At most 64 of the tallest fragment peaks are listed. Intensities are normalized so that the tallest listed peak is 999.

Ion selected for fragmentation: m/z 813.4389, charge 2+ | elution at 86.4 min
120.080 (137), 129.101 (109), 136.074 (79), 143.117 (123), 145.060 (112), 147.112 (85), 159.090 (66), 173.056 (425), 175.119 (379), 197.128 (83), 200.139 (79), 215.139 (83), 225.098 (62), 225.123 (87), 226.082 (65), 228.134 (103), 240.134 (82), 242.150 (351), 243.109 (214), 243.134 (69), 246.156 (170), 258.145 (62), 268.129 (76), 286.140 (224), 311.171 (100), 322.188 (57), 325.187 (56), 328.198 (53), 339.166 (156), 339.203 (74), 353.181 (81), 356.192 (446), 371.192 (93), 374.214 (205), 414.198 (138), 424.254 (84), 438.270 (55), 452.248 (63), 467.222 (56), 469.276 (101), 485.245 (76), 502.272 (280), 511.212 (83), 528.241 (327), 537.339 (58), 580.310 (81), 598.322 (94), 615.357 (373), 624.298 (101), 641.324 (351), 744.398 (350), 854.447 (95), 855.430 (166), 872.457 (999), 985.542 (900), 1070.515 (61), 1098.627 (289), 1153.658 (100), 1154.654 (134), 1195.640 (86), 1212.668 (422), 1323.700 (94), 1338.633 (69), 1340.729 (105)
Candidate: (carb)-ELQNLIQELQQAR, 99%
Modified residues: carbamylation on the N-terminus
Calculated monoisotopic mass: 1624.8533 Da
Precursor mass error: +6.1 ppm
Matched intensity: 79%
Protein: Calbindin (CALB1, P05937)
Taxon: Homo sapiens
Peak assignments: {"175.119": "y1 +R", "246.156": "y2 +A", "374.214": "y3 +Q", "502.272": "y4 +Q", "615.357": "y5 +L", "744.398": "y6 +E", "872.457": "y7 +Q", "985.542": "y8 +I", "1098.627": "y9 +L", "1212.668": "y10 +N", "1340.729": "y11 +Q", "173.056": "b1 +(carb)-E", "286.140": "b2 +L", "414.198": "b3 +Q", "528.241": "b4 +N", "641.324": "b5 +L", "485.245": "y4-NH3", "854.447": "y7-H2O", "855.430": "y7-NH3", "1195.640": "y10-NH3", "1323.700": "y11-NH3", "268.129": "b2-H2O", "511.212": "b4-NH3", "624.298": "b5-NH3", "145.060": "a1", "258.145": "a2", "200.139": "int NL-CO", "215.139": "int EL-CO", "225.123": "int EL-H2O", "228.134": "int NL", "242.150": "int LQ", "243.109": "int QN", "243.134": "int EL", "353.181": "int IQE-H2O", "356.192": "int LQN", "371.192": "int IQE", "469.276": "int LQNL"}

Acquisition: organism=Homo sapiens. Recorded for this sample: clinical group: histologically normal; time: fetal; material: brain; extract: basic reversed-phase peptide fractionation; method: basic reversed-phase fractionation, LTQ Orbitrap Elite; fraction: 16. Protease used: trypsin. These are HCD spectra.